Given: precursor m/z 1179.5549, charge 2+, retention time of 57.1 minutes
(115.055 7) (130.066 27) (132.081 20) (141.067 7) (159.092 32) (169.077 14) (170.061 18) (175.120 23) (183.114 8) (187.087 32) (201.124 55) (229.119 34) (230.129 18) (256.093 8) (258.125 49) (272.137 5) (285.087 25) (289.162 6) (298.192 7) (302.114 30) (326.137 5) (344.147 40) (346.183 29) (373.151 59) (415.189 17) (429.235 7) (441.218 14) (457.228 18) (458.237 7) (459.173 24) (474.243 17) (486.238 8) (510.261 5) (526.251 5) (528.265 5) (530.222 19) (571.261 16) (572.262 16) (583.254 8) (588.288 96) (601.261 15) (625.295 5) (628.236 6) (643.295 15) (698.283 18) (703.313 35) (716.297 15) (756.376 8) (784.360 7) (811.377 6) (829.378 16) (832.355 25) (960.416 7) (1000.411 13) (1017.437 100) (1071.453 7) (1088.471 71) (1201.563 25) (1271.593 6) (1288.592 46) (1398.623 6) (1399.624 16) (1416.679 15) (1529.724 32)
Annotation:
mz,ion
175.120,y1 +R
289.162,y2 +N
346.183,y3 +G
474.243,y4 +Q
588.288,y5 +N
703.313,y6 +D
832.355,y7 +E
960.416,y8 +Q
1017.437,y9 +G
1088.471,y10 +A
1201.563,y11 +L
1288.592,y12 +S
1529.724,y14 +LQ
258.125,b2 +AW
373.151,b3 +D
486.238,b4 +L
601.261,b5 +D
716.297,b6 +D
829.378,b7 +I
272.137,y2-NH3
571.261,y5-NH3
1000.411,y9-NH3
1071.453,y10-NH3
1398.623,y13-H2O
1399.624,y13-NH3
756.376,y14-H2O++
583.254,b5-H2O
698.283,b6-H2O
811.377,b7-H2O
230.129,a2
183.114,int SL-H2O
201.124,int SL
229.119,int DL
302.114,int WD
344.147,int DLD
457.228,int LDDI
459.173,int DLDD
530.222,int WDLD
159.092,immonium W
Top candidate: AWDLDDILQSLAGQEDNQGNR, confident, 99%
Modifications: none; Formula: C98H152N30O38; Theoretical neutral mass: 2357.0884 Da; Stretches of unproven order: A1-W2, L8-Q9

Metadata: Organism(s): Homo sapiens. The fragments were produced by HCD.